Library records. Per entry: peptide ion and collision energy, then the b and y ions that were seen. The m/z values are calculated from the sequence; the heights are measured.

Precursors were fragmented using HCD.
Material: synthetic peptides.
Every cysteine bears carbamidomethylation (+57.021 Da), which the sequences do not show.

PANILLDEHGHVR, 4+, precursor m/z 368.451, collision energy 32
169.0972 161 b2
175.1190 183 y1
206.1268 4 y3(2+)
234.6375 5 y4(2+)
245.4613 3 y6(3+)
274.1874 51 y2
283.1401 678 b3
283.8036 6 y7(3+)
303.1670 364 y5(2+)
321.4983 23 y8(3+)
367.6883 243 y6(2+)
396.2242 513 b4
411.2463 47 y3
425.2017 544 y7(2+)
468.2677 302 y4
481.7438 999 y8(2+)
509.3082 51 b5
538.2858 35 y9(2+)
605.3267 169 y5
734.3693 67 y6
849.3962 50 y7
962.4802 2 y8

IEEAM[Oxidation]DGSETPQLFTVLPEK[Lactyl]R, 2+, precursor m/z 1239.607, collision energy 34
175.1190 349 y1
243.1339 227 b2
372.1765 98 b3
375.2350 335 y2
504.2776 103 y3
601.3304 999 y4
714.4145 490 y5
858.9620 151 y14(2+)
914.5306 202 y7
1061.5990 186 y8
1399.7944 396 y11
1500.8420 120 y12
1716.9166 303 y14
1773.9381 182 y15

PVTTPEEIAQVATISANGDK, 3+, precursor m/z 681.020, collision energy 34
147.1128 167 y1
197.1284 182 b2
262.1397 76 y2
298.1761 79 b3
319.1612 452 y3
399.2238 253 b4
496.2766 46 b5
625.3192 141 b6
754.3618 999 b7
773.3914 36 y15(2+)
867.4458 573 b8
876.4421 44 y9
938.4829 238 b9
975.5106 45 y10
1066.5415 480 b10
1165.6100 32 b11

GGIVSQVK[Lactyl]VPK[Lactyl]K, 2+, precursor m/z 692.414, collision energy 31
115.0502 4 b2
147.1128 75 y1
228.1343 472 b3
327.2027 86 b4
347.2289 60 y2
414.2347 64 b5
421.2425 1 b8(2+)
421.7709 13 y6(2+)
444.2816 999 y3
485.8002 8 y7(2+)
529.3162 15 y8(2+)
542.2933 52 b6
543.3501 152 y4
641.3617 35 b7
743.4662 171 y5
841.4778 29 b8
842.5346 141 y6
940.5462 23 b9
970.5931 52 y7
1037.5990 1 b10
1057.6252 226 y8
1156.6936 40 y9

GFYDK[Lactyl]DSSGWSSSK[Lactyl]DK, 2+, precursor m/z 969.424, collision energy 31
147.1128 166 y1
205.0972 536 b2
262.1397 315 y2
368.1605 175 b3
462.2558 430 y3
483.1874 178 b4
515.2116 9 b9(2+)
549.2878 481 y4
628.2755 23 y11(2+)
636.3199 565 y5
683.3035 288 b5
723.3519 999 y6
728.3336 43 y12(2+)
798.3304 51 b6
867.3787 46 y14(2+)
885.3625 18 b7
909.4312 383 y7
966.4527 669 y8
972.3945 51 b8
1053.4847 547 y9
1140.5167 956 y10
1215.4952 74 b10
1255.5437 888 y11
1302.5273 5 b11
1455.6598 177 y12
1476.5914 9 b13
1570.6868 103 y13

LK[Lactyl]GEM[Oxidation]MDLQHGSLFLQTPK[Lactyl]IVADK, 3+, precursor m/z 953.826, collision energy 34
147.1128 537 y1
262.1397 275 y2
314.2074 805 b2
333.1768 646 y3
371.2289 182 b3
421.7527 119 y7(2+)
432.2453 565 y4
500.2715 167 b4
545.3293 302 y5
708.3183 122 b12(2+)
838.3945 117 b14(2+)
842.4982 999 y7
943.5459 553 y8
1009.4897 562 b17(2+)
1071.6045 286 y9
1184.6885 451 y10
1273.6351 359 y22(2+)
1331.7570 700 y11
1444.8409 130 y12
1531.8730 470 y13
1588.8945 210 y14

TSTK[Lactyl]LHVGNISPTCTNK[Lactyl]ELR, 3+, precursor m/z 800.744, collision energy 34
175.1190 550 y1
189.0870 220 b2
288.2030 361 y2
302.1711 106 b5(2+)
417.2456 230 y3
505.7669 98 b9(2+)
562.3090 69 b10(2+)
617.3617 183 y4
731.4046 389 y5
740.3937 319 b6
832.4523 789 y6
839.4622 418 b7
896.4836 999 b8
1010.5266 727 b9
1123.6106 321 b10
1210.6426 335 b11

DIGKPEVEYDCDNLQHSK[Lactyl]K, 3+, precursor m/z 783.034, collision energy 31
147.1128 999 y1
229.1183 563 b2
286.1397 264 b3
347.2289 319 y2
350.1928 138 y5(2+)
414.2347 110 b4
434.2609 515 y3
463.7563 286 y7(2+)
511.2875 43 b5
571.3198 432 y4
640.3301 120 b6
699.3784 95 y5
739.3985 22 b7
812.4625 56 y6
824.8616 160 b14(2+)
868.4411 75 b8
926.5054 182 y7
1031.5044 949 b9
1041.5323 37 y8
1100.9944 193 b18(2+)
1146.5314 65 b10

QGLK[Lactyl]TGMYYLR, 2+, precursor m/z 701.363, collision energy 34
175.1190 408 y1
186.0873 111 b2
288.2030 111 y2
299.1714 202 b3
329.1819 39 b6(2+)
451.2664 84 y3
614.3297 154 y4
637.3341 32 y10(2+)
745.3702 81 y5
802.3916 651 y6
903.4393 999 y7
1103.5554 421 y8
1216.6394 141 y9
1273.6609 113 y10

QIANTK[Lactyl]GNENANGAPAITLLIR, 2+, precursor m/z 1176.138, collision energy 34
175.1190 342 y1
242.1499 125 b2
288.2030 115 y2
313.1870 69 b3
401.2871 151 y3
514.3712 99 y4
615.4188 379 y5
728.5029 110 y6
896.5928 999 y8
967.6299 101 y9
1024.6514 329 y10
1138.6942 371 y11
1209.7313 295 y12
1323.7743 319 y13
1452.8169 181 y14
1566.8599 105 y15
1623.8813 450 y16
1823.9974 139 y17

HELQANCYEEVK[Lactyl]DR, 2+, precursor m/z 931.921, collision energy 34
175.1190 999 y1
267.1088 695 b2
290.1459 79 y2
380.1928 219 b3
490.2620 110 y3
508.2514 131 b4
579.2885 94 b5
718.3730 108 y5
863.3911 101 y13(2+)